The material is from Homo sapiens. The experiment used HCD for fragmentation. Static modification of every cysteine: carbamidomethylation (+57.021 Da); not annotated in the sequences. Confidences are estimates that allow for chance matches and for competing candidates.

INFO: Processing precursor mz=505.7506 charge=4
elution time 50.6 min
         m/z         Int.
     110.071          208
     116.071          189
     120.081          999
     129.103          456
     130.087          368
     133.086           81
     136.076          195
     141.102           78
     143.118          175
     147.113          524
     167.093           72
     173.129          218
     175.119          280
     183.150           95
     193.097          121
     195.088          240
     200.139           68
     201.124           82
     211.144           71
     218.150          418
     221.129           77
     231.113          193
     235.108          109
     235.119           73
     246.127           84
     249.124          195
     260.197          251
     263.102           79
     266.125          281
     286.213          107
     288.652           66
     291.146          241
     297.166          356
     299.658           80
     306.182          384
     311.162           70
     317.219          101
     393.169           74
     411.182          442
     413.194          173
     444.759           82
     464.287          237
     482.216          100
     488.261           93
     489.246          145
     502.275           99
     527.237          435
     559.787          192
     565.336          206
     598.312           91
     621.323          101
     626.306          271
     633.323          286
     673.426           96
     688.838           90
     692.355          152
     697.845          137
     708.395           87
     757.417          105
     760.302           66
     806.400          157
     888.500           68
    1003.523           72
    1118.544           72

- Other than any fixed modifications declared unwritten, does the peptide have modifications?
  None.

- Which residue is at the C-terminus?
  Lysine (K)

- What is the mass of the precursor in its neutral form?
  Applying (m/z − 1.00728) × 4 yields 2018.973 Da.

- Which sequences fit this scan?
  - GHAFNVEFDDSQDKAVLK, 0.99

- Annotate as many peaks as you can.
  y1 +K (147.113) | y2 +L (260.197) | y6 (673.426) | y8 2+ +SQ (444.759) | y9 2+ +D (502.275) | y10 2+ +D (559.787) | y11 2+ +F (633.323) | y12 2+ +E (697.845) | b2 +GH (195.088) | b3 +A (266.125) | b4 +F (413.194) | b5 +N (527.237) | b6 +V (626.306) | y1-H2O (129.103) | y1-NH3 (130.087) | y12-H2O 2+ (688.838) | a2 (167.093) | a6 (598.312) | int(KA) (200.139) | int(FD-CO) (235.108) | int(FD) (263.102) | Imm-H (110.071) | Imm-F (120.081)

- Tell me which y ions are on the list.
  y1, y2, y6, y8, y9, y10, y11 and y12.

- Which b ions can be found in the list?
  b2, b3, b4, b5 and b6.

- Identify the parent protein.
  Carbonic anhydrase 2 (CA2, P00918), residues 63 to 80.

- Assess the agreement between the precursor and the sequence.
  Calculated m/z 505.7497 implies an error of +1.7 ppm.